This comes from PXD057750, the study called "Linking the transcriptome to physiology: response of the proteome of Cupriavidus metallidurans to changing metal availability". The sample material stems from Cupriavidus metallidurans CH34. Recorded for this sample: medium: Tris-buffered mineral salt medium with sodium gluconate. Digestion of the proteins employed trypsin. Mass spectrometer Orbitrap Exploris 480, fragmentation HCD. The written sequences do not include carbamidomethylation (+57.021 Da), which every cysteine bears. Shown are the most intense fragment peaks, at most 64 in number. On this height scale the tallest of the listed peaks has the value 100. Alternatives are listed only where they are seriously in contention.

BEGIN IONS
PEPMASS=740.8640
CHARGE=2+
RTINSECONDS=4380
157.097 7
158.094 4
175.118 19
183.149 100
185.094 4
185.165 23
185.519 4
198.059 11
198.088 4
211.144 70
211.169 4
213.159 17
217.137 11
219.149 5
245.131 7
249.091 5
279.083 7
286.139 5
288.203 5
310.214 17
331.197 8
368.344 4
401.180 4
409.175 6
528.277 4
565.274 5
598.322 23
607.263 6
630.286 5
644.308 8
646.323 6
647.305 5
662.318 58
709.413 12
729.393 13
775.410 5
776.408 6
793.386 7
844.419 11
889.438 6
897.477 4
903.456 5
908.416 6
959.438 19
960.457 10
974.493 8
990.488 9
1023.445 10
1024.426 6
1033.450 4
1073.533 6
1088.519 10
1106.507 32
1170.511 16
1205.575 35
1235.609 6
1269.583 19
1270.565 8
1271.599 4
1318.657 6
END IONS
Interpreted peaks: 662.318 y6; 598.322 y6-CH4SO; 185.165 a2; 213.159 b2; 990.488 y9; 644.308 y6-H2O; 409.175 y3; 889.438 y8; 1073.533 y10-CH4SO; 775.410 y7; 565.274 y5
Matches:
1. LVMM(+15.99)TNIPGVM(+15.99)DK	0.80
2. LVM(+15.99)MTNIPGVM(+15.99)DK	0.15
Protein: Acetylglutamate kinase (argB, Q1LS50)
Another precursor seems to contribute: PIVFDDTQEM(+15.99)LR [z=2] - 175.118 y1; 211.144 b2; 288.203 y2; 310.214 b3; 793.386 y6; 908.416 y7; 1023.445 y8; 1170.511 y9; 1269.583 y10